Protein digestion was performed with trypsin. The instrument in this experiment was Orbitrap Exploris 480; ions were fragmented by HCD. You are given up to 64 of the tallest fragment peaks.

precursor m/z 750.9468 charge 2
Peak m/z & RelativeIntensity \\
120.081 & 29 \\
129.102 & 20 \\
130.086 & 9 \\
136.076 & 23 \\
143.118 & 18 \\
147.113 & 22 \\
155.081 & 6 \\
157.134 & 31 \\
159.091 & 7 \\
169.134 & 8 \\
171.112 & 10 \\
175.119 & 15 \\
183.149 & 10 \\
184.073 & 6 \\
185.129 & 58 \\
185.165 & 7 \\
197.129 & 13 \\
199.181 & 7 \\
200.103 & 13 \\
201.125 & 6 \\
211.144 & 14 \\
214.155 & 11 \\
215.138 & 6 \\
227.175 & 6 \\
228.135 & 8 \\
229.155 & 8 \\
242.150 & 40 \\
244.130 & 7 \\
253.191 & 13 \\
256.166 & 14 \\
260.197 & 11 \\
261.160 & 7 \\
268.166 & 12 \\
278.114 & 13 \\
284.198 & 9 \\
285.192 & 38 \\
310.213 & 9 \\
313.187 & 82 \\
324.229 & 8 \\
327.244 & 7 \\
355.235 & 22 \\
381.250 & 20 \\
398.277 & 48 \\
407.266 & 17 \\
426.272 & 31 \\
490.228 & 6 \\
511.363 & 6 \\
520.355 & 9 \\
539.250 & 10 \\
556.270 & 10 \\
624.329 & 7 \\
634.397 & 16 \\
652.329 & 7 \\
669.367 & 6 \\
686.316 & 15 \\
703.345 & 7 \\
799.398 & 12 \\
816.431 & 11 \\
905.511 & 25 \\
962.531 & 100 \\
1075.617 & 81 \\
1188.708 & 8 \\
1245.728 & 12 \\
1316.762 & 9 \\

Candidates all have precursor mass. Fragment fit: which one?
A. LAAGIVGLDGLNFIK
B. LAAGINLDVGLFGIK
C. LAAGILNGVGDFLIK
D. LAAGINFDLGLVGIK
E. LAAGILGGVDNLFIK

Option E.

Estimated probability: 0.99
Fragment assignments: [(120.08, "imm(F)"), (129.10, "y1-H2O"), (130.09, "y1-NH3"), (143.12, "int(GI-CO)"), (147.11, "y1"), (157.13, "a2"), (171.11, "int(GI)"), (185.13, "b2"), (199.18, "int(IL-CO)"), (200.10, "int(AAG)"), (227.18, "int(IL)"), (228.14, "int(NL)"), (242.15, "int(AGI)"), (256.17, "b3"), (260.20, "y2"), (261.16, "int(LF)"), (284.20, "int(GIL)"), (285.19, "a4"), (313.19, "b4"), (355.24, "int(AGIL)"), (398.28, "a5"), (407.27, "y3"), (426.27, "b5"), (490.23, "int(DNLF)"), (520.36, "y4"), (634.40, "y5"), (905.51, "y8"), (962.53, "y9"), (1075.62, "y10"), (1188.71, "y11"), (1245.73, "y12"), (1316.76, "y13")]